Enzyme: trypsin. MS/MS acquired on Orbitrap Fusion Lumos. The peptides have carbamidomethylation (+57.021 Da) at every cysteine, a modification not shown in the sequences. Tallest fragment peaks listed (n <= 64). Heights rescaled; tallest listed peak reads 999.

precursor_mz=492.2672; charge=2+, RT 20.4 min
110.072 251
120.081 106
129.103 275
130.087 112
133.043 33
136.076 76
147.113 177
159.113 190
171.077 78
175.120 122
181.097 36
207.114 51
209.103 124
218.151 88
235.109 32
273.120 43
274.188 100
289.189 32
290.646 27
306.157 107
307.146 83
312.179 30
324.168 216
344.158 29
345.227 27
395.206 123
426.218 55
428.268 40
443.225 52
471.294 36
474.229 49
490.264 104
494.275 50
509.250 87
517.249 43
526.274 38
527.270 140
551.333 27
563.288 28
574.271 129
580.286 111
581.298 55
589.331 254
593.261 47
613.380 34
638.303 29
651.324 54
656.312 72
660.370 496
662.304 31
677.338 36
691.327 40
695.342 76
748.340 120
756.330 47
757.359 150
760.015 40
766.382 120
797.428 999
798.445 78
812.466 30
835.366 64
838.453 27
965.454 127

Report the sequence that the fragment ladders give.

The precursor m/z of 492.2672 at charge 2+ translates to a neutral mass of 982.520 Da.

y ions: C-terminus first, starting mass water plus a proton (19.018):
y1 147.113: +128.095 = K
y2 218.151: +71.038 = A
y3 289.189: +71.038 = A
y5 490.264: +201.075 = perhaps N + S (order unknown)
y6 589.331: +99.067 = V
y7 660.370: +71.039 = A
y8 797.428: +137.058 = H
From the end of the y ladder to the whole peptide (MH+): 186.10 = perhaps W, or S + V (order unknown)

Here is the b series, read from the N-terminus and starting from a proton (1.007):
b ion 324.168: +323.161 = a gap, not read here
b ion 395.206: +71.038 = A
b ion 494.275: +99.069 = V
b ion 695.342: +201.067 = perhaps N + S (order unknown)
b ion 766.382: +71.040 = A
MH+ - H2O - last b ion: 199.13 = perhaps A + K (order unknown)

The steps fix [186.10]HAV[201.067]AAK, where a mass stands for residues that they leave open.

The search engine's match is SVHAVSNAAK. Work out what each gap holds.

186.10: SV, 186.100 by calculation
201.067: SN, 201.075 by calculation
Its calculated mass is 982.520 Da, and the precursor gives 982.520.

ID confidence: 99%
Annotation:
y8 797.43
y7 660.37
y1-H2O 129.10
y6 589.33
Imm-H 110.07
b3 324.17
a2 159.11
y1 147.11
int HA 209.10
b4 395.21
b8 766.38
y1-NH3 130.09
b3-H2O 306.16
y5 490.26
y2 218.15
b7 695.34
b5 494.28
int SNA 273.12
b7-H2O 677.34
y3 289.19
int SNAA 344.16